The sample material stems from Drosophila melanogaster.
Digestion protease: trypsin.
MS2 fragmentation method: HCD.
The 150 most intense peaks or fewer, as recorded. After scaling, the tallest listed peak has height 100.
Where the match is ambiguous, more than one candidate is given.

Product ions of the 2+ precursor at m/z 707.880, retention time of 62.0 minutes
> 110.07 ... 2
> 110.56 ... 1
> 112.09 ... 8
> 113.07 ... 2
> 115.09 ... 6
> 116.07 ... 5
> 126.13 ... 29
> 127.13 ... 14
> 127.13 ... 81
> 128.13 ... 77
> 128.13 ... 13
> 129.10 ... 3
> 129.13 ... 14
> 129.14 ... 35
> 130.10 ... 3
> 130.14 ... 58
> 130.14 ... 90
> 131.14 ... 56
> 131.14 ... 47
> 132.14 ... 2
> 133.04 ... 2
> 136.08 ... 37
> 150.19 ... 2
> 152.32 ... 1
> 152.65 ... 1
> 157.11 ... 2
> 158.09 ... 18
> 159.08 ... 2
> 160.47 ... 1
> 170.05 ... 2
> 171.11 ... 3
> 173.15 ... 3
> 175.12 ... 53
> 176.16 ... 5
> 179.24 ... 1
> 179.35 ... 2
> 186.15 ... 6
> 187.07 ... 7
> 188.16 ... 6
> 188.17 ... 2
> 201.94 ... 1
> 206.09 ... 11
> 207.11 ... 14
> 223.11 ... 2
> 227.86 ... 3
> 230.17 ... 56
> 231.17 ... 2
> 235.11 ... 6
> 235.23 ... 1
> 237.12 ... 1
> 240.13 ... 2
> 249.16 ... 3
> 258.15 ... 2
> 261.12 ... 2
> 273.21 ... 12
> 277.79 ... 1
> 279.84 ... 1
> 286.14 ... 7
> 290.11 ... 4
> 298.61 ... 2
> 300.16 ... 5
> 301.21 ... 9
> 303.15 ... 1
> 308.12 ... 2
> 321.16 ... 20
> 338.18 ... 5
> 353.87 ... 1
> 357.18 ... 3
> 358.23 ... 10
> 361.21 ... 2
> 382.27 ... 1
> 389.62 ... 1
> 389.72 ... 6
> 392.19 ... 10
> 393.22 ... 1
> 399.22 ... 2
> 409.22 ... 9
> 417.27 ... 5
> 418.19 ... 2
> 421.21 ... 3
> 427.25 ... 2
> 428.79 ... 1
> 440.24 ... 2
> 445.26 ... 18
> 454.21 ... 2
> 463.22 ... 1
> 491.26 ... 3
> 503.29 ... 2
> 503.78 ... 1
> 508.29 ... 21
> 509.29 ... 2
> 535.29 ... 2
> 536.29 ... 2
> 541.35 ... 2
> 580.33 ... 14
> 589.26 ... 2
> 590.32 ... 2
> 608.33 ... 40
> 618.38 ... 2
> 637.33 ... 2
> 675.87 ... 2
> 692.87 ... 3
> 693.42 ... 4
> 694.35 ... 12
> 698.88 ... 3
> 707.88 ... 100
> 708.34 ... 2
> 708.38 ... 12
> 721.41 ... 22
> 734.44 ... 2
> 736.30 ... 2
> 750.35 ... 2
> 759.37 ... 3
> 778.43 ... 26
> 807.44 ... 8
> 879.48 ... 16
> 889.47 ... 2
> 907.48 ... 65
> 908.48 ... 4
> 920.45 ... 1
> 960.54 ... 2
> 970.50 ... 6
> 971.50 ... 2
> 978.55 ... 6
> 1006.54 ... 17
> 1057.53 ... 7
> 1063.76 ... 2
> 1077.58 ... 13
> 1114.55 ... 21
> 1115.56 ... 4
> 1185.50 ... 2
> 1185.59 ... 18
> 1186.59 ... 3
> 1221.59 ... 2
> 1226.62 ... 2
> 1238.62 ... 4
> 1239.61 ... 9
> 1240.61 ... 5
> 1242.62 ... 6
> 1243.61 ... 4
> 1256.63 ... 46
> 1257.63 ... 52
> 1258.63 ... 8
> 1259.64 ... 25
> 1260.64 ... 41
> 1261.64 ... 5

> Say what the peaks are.
y1 at 175.12 | y2 at 338.18 | y3 at 409.22 | y4 at 508.29 | y5 at 637.33 | y6 at 694.35 | y7 at 807.44 | y8 at 970.50 | y9 at 1057.53 | y10 at 1114.55 | b1 at 301.21 | b2 at 358.23 | b3 at 445.26 | b4 at 608.33 | b5 at 721.41 | b6 at 778.43 | b7 at 907.48 | b8 at 1006.54 | b9 at 1077.58 | y1-18 at 157.11 | y1-17 at 158.09 | y2-17 at 321.16 | y3-17 at 392.19 | y4-17 at 491.26 | b3-18 at 427.25 | b4-18 at 590.32 | b7-18 at 889.47 | a1 at 273.21 | a3 at 417.27 | a4 at 580.33 | a5 at 693.42 | a7 at 879.48 | a8 at 978.55 | parent-18^2 at 698.88 | parent^2 at 707.88 | int(GE-28) at 159.08 | int(IG) at 171.11 | int(GE) at 187.07 | int(AY-28) at 207.11 | int(AY) at 235.11 | int(GEV) at 286.14 | int(GSY-18) at 290.11 | int(IGE) at 300.16 | int(GSY) at 308.12 | int(GEVA) at 357.18 | int(IGEV) at 399.22 | int(GSYI) at 421.21 | int(YIGE) at 463.22 | Imm-R-17 at 112.09 | Imm-Y at 136.08 | whole tag at 230.17 | reporter ion at 126.13 | reporter ion at 127.13 | reporter ion at 127.13 | reporter ion at 128.13 | reporter ion at 128.13 | reporter ion at 129.13 | reporter ion at 129.14 | reporter ion at 130.14 | reporter ion at 130.14 | reporter ion at 131.14 | reporter ion at 131.14 | reporter ion isotope at 132.14 | whole tag isotope at 231.17 | y4 isotope at 509.29 | parent^2 isotope at 708.38 | b7 isotope at 908.48 | y8 isotope at 971.50 | y10 isotope at 1115.56

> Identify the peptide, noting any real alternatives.
- (tmt)-AGSYIGEVAYR (99%)

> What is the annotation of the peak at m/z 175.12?
Assignment for m/z 175.12: y1, i.e. the last residue (R), charge 1+.

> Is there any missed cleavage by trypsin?
None were missed.

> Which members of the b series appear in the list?
b1, b2, b3, b4, b5, b6, b7, b8 and b9.